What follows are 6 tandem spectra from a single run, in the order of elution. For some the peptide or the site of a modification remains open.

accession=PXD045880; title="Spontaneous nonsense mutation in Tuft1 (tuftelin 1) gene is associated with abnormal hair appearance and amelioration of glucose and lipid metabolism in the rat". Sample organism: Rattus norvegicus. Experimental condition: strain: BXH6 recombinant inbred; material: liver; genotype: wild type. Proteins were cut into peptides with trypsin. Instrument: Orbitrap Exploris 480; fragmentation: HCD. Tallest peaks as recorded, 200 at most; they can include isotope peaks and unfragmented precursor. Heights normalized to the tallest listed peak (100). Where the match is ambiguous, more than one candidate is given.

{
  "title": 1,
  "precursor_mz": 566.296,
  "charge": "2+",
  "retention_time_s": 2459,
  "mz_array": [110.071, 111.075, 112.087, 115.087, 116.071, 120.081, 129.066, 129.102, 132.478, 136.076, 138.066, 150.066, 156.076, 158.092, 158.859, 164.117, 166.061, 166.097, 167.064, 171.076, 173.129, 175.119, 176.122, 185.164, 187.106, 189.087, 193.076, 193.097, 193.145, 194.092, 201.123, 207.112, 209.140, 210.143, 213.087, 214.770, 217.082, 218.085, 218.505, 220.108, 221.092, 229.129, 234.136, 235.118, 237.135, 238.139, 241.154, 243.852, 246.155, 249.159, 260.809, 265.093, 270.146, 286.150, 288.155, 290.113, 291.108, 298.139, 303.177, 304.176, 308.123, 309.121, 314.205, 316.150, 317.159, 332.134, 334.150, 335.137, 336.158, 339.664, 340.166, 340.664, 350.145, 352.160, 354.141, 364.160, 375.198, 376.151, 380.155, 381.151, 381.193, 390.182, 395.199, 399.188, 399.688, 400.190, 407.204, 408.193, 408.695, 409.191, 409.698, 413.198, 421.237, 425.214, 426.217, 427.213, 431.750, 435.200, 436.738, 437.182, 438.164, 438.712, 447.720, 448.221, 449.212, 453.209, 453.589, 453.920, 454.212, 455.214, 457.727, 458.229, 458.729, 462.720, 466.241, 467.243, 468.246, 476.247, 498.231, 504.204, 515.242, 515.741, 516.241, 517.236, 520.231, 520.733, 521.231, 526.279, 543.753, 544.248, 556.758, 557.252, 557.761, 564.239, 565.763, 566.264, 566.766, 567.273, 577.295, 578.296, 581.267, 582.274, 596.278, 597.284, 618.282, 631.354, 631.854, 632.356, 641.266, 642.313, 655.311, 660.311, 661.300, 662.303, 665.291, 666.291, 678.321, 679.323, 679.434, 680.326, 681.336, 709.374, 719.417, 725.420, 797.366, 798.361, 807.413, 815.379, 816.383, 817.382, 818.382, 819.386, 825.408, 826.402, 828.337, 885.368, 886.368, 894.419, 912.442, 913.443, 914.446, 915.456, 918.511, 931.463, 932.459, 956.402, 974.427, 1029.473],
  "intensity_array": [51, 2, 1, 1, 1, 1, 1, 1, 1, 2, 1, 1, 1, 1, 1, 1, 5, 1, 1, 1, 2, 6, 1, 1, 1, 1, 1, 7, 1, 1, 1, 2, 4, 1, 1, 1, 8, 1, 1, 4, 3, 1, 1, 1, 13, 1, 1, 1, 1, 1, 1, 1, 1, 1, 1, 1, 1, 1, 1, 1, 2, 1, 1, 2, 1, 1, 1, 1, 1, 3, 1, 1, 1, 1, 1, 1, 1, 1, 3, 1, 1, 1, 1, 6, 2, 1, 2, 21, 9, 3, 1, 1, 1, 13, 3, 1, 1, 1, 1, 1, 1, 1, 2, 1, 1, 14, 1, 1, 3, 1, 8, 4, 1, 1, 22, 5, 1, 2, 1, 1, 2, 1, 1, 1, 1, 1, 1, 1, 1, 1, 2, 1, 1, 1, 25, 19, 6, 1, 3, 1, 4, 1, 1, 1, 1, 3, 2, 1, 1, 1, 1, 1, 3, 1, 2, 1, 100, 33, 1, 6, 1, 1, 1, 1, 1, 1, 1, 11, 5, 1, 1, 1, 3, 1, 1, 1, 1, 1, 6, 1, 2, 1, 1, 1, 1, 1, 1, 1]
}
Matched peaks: no ion series assigned
Best hit: no reliable match

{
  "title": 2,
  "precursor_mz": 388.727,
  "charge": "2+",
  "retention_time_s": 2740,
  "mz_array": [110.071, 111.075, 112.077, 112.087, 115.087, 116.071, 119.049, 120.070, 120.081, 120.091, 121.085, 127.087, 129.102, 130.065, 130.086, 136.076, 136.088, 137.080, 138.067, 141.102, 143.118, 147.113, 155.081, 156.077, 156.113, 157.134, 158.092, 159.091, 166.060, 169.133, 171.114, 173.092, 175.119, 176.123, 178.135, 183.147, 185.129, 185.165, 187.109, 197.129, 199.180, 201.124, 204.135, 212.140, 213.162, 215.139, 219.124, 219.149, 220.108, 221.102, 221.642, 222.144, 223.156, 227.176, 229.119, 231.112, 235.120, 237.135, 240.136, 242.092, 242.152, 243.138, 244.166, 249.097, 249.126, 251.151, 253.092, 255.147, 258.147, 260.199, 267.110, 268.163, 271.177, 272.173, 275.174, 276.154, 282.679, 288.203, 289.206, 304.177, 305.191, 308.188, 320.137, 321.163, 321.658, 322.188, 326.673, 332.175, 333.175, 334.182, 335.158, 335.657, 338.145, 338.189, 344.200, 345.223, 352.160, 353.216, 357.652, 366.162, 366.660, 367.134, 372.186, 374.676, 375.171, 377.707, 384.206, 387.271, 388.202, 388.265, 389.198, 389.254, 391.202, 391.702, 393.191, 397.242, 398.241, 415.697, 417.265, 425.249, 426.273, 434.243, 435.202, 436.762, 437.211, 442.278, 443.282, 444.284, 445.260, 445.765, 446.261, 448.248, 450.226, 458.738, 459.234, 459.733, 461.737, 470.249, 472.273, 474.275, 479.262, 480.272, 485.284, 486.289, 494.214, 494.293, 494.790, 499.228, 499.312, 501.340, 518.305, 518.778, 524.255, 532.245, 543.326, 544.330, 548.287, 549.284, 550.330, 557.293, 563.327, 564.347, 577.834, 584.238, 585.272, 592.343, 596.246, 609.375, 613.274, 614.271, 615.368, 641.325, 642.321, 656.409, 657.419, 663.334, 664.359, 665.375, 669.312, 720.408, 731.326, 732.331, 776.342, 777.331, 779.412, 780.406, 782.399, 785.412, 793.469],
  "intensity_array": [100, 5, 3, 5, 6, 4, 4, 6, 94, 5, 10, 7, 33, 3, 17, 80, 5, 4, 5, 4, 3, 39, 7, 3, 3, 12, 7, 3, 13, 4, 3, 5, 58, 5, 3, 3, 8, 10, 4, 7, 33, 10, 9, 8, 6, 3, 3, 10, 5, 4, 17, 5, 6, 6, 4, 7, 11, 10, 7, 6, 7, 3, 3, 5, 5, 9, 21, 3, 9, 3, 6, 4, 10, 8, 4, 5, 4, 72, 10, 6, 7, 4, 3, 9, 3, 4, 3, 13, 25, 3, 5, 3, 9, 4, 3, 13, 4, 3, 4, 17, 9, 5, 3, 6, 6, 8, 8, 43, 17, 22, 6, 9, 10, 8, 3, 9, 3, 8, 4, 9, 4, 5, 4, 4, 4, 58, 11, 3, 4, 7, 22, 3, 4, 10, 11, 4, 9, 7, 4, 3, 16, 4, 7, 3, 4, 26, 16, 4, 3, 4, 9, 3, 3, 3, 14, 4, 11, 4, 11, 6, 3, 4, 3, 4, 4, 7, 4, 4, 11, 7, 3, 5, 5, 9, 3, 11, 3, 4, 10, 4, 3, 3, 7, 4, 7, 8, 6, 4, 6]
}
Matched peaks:
  175.119 y1
  288.203 y2
  345.223 y3
  442.278 y4
  221.642 y4^2
  187.109 b2
  158.092 y1-NH3
  271.177 y2-NH3
  425.249 y4-NH3
  268.163 int(PGL)
  112.087 imm R-NH3
  120.081 imm F
  121.085 imm F M+1
  176.123 y1 M+1
  222.144 y4^2 M+1
  289.206 y2 M+1
  443.282 y4 M+1
  444.284 y4 M+2
Best hit: VSFPGLR with an M+1 precursor (speculative); or HPPLGQK (speculative)
Another precursor seems to contribute: FVHDNYVIR (3+), giving b3 384.206, y3 387.271, b4 499.228, b5 613.274, b6 776.342

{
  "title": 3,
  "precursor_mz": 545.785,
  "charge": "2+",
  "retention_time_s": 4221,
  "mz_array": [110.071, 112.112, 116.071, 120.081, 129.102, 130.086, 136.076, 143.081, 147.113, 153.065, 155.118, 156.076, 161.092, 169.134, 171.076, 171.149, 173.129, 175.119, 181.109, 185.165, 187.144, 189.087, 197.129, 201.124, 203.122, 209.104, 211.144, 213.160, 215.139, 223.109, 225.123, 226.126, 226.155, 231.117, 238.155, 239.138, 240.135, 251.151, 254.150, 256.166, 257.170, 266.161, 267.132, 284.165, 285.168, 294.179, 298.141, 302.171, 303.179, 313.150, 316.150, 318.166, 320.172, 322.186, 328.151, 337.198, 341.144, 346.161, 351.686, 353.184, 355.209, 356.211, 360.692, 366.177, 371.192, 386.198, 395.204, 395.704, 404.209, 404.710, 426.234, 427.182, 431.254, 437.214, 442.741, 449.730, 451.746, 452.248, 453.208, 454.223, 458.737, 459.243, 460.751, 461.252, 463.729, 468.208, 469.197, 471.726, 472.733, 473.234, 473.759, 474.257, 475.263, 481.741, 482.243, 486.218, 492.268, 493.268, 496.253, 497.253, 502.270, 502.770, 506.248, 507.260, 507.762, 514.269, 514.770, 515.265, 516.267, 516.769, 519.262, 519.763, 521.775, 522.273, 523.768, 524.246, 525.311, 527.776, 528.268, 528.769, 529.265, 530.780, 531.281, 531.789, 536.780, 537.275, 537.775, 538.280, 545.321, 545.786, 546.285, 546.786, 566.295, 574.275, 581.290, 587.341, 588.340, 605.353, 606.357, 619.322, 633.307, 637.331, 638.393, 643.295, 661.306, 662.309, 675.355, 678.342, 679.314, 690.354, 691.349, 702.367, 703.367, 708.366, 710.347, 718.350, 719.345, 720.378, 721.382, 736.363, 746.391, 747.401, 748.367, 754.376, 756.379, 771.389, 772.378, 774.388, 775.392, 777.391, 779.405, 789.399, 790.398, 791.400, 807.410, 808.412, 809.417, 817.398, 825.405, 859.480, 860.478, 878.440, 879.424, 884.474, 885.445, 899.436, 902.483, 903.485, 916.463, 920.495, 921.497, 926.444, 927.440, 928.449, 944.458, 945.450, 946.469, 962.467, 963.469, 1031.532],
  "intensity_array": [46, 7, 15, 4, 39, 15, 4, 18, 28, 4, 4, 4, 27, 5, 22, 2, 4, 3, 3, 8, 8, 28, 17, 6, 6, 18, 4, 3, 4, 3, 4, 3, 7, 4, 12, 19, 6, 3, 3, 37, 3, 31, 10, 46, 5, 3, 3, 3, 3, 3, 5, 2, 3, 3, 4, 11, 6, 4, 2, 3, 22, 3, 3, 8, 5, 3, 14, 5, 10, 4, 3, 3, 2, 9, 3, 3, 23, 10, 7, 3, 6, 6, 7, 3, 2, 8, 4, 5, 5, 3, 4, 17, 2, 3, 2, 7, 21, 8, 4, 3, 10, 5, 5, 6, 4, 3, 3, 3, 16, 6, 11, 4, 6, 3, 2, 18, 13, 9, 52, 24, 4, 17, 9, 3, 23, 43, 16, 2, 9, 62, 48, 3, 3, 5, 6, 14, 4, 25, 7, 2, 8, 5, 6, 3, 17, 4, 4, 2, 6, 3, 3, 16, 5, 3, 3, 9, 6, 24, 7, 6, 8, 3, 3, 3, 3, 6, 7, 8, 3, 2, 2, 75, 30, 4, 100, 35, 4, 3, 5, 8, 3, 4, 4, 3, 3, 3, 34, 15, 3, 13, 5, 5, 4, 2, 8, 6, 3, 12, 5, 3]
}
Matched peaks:
  147.113 y1
  718.350 y6
  789.399 y7
  395.204 y7^2
  902.483 y8
  451.746 y8^2
  189.087 b2
  302.171 b3
  474.257 b5
  944.458 b9
  472.733 b9^2
  129.102 y1-H2O
  130.086 y1-NH3
  316.150 y3-NH3
  453.208 y4-NH3
  771.389 y7-H2O
  772.378 y7-NH3
  386.198 y7-H2O^2
  884.474 y8-H2O
  885.445 y8-NH3
  442.741 y8-H2O^2
  171.076 b2-H2O
  284.165 b3-H2O
  926.444 b9-H2O
  463.729 b9-H2O^2
  161.092 a2
  916.463 a9
  536.780 parent-H2O^2
  537.275 parent-NH3^2
  545.786 parent^2
  110.071 imm H
  120.081 imm F
  285.168 b3-H2O M+1
  395.704 y7^2 M+1
  452.248 y8^2 M+1
  473.234 b9^2 M+1
  475.263 b5 M+1
  537.775 parent-NH3^2 M+1
  538.280 parent-NH3^2 M+2
  546.285 parent^2 M+1
  546.786 parent^2 M+2
  790.398 y7 M+1
  791.400 y7 M+2
  903.485 y8 M+1
  927.440 b9-H2O M+1
  928.449 b9-H2O M+2
Best hit: TSLATFHEGK (speculative)

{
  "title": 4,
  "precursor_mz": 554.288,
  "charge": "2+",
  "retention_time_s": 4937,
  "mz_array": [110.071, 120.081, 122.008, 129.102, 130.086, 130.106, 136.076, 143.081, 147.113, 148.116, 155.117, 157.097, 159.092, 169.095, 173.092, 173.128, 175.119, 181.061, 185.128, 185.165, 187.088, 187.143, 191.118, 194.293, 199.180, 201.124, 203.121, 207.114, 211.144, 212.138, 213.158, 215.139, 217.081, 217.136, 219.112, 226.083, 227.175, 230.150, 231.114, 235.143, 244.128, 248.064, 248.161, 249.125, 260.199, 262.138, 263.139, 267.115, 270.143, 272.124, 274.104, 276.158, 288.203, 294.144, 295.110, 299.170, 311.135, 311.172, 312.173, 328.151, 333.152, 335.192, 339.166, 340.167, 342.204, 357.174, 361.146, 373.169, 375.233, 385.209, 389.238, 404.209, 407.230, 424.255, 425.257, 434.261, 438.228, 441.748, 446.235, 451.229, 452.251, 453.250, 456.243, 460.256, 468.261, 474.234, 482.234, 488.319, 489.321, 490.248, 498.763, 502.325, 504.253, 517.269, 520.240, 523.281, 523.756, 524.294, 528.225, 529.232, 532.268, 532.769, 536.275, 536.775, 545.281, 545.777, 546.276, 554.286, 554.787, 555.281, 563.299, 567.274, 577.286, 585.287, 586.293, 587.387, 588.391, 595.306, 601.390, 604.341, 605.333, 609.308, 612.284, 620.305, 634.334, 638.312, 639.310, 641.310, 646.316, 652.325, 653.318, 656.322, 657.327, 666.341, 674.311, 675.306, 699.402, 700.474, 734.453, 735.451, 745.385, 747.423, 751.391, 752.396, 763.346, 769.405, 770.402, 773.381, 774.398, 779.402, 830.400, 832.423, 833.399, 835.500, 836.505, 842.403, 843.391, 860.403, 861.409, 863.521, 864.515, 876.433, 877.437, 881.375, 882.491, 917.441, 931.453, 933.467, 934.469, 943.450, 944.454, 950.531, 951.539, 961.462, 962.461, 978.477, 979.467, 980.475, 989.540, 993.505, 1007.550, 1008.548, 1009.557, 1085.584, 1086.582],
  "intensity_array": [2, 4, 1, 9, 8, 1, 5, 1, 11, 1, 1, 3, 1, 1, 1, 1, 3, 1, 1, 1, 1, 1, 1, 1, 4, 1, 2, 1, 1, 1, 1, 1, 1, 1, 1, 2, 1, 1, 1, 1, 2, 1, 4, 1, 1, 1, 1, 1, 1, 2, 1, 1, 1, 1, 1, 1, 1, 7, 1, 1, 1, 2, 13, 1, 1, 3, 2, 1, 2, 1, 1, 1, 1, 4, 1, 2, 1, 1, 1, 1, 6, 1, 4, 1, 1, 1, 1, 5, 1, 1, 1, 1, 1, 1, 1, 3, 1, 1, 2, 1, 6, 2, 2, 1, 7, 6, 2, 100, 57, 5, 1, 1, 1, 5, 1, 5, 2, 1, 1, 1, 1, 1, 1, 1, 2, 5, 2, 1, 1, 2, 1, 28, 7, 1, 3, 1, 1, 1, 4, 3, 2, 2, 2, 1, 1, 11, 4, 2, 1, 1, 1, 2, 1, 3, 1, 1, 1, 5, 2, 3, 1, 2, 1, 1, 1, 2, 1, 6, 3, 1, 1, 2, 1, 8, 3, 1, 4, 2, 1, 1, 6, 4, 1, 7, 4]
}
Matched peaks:
  147.113 y1
  248.161 y2
  523.281 y4
  638.312 y5
  751.391 y6
  357.174 b3
  585.287 b5
  860.403 b7
  961.462 b8
  129.102 y1-H2O
  130.086 y1-NH3
  230.150 y2-H2O
  620.305 y5-H2O
  339.166 b3-H2O
  452.251 b4-H2O
  567.274 b5-H2O
  842.403 b7-H2O
  843.391 b7-NH3
  943.450 b8-H2O
  215.139 a2
  832.423 a7
  933.467 a8
  545.281 parent-H2O^2
  554.286 parent^2
  456.243 int(INID)
  120.081 imm F
  130.106 y1-H2O M+1
  148.116 y1 M+1
  340.167 b3-H2O M+1
  453.250 b4-H2O M+1
  554.787 parent^2 M+1
  586.293 b5 M+1
  639.310 y5 M+1
  752.396 y6 M+1
  861.409 b7 M+1
  934.469 a8 M+1
  944.454 b8-H2O M+1
  962.461 b8 M+1
Best hit: EINIDFQTK (tentative)
Another precursor seems to contribute: VGDTFVLSLR (2+), giving b2 157.097, y1 175.119, b3 272.124, y2 288.203, b4 373.169, y3 375.233, y4 488.319, b5 520.240, y5 587.387, y6 734.453, y7 835.500, y8 950.531, y9 1007.550

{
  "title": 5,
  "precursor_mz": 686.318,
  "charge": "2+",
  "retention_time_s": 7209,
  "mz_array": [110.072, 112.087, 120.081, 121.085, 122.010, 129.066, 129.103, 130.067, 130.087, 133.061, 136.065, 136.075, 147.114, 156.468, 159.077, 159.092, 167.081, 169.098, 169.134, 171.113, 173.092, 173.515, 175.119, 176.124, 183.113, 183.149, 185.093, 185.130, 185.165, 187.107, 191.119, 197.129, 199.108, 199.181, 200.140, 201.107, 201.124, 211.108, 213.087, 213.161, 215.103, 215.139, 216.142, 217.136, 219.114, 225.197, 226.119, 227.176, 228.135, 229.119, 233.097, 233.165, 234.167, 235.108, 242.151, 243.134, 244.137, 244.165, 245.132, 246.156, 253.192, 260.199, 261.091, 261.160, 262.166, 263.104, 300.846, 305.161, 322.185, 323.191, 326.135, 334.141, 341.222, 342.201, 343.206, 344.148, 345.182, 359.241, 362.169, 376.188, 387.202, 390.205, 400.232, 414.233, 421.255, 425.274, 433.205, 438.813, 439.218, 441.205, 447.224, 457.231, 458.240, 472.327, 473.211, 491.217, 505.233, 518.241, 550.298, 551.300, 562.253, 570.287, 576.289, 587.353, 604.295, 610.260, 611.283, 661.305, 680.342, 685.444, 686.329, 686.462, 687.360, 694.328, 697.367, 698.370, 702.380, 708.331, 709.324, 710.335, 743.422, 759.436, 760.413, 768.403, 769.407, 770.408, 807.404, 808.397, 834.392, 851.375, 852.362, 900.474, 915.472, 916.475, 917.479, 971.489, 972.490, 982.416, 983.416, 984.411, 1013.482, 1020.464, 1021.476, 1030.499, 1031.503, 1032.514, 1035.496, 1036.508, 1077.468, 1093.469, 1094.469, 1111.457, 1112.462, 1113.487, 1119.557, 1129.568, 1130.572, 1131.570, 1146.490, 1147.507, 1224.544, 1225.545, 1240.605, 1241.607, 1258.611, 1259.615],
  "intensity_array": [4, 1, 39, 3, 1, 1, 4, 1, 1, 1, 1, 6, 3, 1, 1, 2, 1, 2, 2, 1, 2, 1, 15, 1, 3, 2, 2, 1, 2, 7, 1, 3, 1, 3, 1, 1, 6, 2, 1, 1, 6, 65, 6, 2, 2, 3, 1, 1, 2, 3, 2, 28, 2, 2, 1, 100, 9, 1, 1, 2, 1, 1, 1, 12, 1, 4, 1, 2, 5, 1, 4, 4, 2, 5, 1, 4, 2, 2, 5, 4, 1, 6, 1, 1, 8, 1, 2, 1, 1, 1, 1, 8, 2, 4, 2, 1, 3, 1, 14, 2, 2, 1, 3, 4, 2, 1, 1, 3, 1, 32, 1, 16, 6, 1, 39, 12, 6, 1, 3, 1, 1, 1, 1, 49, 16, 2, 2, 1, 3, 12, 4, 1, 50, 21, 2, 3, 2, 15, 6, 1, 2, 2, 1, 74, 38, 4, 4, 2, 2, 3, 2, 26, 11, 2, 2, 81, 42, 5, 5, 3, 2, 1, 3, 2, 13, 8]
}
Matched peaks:
  175.119 y1
  246.156 y2
  359.241 y3
  472.327 y4
  587.353 y5
  702.380 y6
  851.375 y7
  982.416 y8
  1111.457 y9
  1224.544 y10
  261.160 b2
  390.205 b3
  233.165 a2
  342.201 int(DLL)
  344.148 int(DDL)
  457.231 int(DDLL)
  112.087 imm R-NH3
  120.081 imm F
  121.085 imm F M+1
  176.124 y1 M+1
  234.167 a2 M+1
  262.166 b2 M+1
  343.206 int(DLL) M+1
  983.416 y8 M+1
  984.411 y8 M+2
  1112.462 y9 M+1
  1225.545 y10 M+1
Best hit: FLEMC(mmts)DDLLAR (good)
Calculated mass: 1370.6033 Da
Intensity explained: 19%
Backbone bonds with an ion: 10 of 10

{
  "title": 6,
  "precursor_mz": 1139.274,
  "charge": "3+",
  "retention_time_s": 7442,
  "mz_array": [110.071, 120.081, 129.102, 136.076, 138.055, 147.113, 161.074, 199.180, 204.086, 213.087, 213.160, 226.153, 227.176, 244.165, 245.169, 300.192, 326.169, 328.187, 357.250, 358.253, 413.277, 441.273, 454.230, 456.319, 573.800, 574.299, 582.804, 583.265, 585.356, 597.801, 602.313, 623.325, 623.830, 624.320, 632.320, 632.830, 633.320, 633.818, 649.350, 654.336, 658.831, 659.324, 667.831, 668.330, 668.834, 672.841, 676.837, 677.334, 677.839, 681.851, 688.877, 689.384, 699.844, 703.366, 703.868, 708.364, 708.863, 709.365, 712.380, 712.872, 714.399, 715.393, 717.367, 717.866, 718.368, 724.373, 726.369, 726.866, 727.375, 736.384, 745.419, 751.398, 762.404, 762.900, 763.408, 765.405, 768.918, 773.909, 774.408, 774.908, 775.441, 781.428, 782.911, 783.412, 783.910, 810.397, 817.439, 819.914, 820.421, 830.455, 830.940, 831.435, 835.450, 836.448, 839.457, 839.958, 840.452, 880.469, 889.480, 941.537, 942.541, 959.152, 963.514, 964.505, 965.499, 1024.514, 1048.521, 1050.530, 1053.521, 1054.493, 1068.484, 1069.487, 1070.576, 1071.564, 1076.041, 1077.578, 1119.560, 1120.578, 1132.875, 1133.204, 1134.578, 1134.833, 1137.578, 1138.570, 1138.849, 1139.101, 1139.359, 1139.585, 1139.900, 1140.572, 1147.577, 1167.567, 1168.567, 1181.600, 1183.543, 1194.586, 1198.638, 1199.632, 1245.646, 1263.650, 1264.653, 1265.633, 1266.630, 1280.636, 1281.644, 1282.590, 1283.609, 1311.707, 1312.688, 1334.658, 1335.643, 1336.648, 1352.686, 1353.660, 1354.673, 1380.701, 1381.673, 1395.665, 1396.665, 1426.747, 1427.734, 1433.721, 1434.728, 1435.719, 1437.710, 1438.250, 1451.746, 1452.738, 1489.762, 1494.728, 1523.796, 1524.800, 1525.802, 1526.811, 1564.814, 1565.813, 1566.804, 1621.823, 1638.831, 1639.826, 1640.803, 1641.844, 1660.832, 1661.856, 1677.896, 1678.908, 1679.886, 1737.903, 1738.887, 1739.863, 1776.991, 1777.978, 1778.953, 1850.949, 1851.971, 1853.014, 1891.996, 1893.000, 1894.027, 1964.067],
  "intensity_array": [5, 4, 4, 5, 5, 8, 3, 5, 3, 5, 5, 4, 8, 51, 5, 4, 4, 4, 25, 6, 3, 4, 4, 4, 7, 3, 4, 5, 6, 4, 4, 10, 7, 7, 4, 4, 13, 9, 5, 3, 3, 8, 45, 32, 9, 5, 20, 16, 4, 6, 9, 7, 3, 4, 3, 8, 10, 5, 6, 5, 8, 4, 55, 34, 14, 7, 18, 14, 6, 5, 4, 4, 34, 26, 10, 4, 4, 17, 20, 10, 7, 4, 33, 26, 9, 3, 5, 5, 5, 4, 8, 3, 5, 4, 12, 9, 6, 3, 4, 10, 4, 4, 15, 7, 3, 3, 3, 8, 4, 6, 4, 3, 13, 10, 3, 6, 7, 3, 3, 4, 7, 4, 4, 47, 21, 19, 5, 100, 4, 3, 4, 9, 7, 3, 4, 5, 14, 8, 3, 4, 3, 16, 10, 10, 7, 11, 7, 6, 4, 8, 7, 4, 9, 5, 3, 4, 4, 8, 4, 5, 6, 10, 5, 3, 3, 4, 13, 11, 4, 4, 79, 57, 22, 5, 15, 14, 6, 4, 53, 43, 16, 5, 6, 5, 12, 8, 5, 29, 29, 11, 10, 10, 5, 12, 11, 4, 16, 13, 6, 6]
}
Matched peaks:
  147.113 y1
  244.165 y2
  357.250 y3
  456.319 y4
  585.356 y5
  714.399 y6
  941.537 y8
  1070.576 y9
  1198.638 y10
  1311.707 y11
  1426.747 y12
  1523.796 y13
  762.404 y13^2
  1638.831 y14
  819.914 y14^2
  1737.903 y15
  1964.067 y17
  649.350 b6
  736.384 b7
  835.450 b8
  963.514 b9
  1050.530 b10
  1137.578 b11
  1194.586 b12
  597.801 b12^2
  1265.633 b13
  633.320 b13^2
  676.837 b14^2
  1451.746 b15
  726.369 b15^2
  1564.814 b16
  782.911 b16^2
  1677.896 b17
  839.457 b17^2
  1776.991 b18
  1891.996 b19
  129.102 y1-H2O
  226.153 y2-H2O
  1181.600 y10-NH3
  817.439 b8-H2O
  1119.560 b11-H2O
  624.320 b13-H2O^2
  1334.658 b14-H2O
  1335.643 b14-NH3
  667.831 b14-H2O^2
  1433.721 b15-H2O
  717.367 b15-H2O^2
  773.909 b16-H2O^2
  774.408 b16-NH3^2
  830.455 b17-H2O^2
  830.940 b17-NH3^2
  880.469 b18-NH3^2
  161.074 a2
  199.180 int(LL-CO)
  213.087 int(DP)
  213.160 int(VL)
  227.176 int(LL)
  300.192 int(SVL)
  326.169 int(PDL)
  328.187 int(IVD)
  413.277 int(SVLI)
  441.273 int(LIVD)
  454.230 int(PDLQ)
  110.071 imm H
  245.169 y2 M+1
  358.253 y3 M+1
  633.818 b13^2 M+1
  668.330 b14-H2O^2 M+1
  668.834 b14-H2O^2 M+2
  677.334 b14^2 M+1
  677.839 b14^2 M+2
  717.866 b15-H2O^2 M+1
  718.368 b15-H2O^2 M+2
  726.866 b15^2 M+1
  762.900 y13^2 M+1
  763.408 y13^2 M+2
  774.908 b16-NH3^2 M+1
  783.412 b16^2 M+1
  783.910 b16^2 M+2
  820.421 y14^2 M+1
  831.435 b17-NH3^2 M+1
  836.448 b8 M+1
  839.958 b17^2 M+1
  840.452 b17^2 M+2
  942.541 y8 M+1
  1199.632 y10 M+1
  1266.630 b13 M+1
  1336.648 b14-NH3 M+1
  1434.728 b15-H2O M+1
  1435.719 b15-H2O M+2
  1452.738 b15 M+1
  1524.800 y13 M+1
  1525.802 y13 M+2
  1526.811 y13 M+3
  1565.813 b16 M+1
  1566.804 b16 M+2
  1639.826 y14 M+1
  1678.908 b17 M+1
  1893.000 b19 M+1
Best hit: GMPLLHSVQSSGASVLIVDPDLQENLEEVLPK with an M+1 precursor (good)
Calculated mass: 3413.7752 Da
Intensity explained: 64%
Backbone bonds with an ion: 25 of 31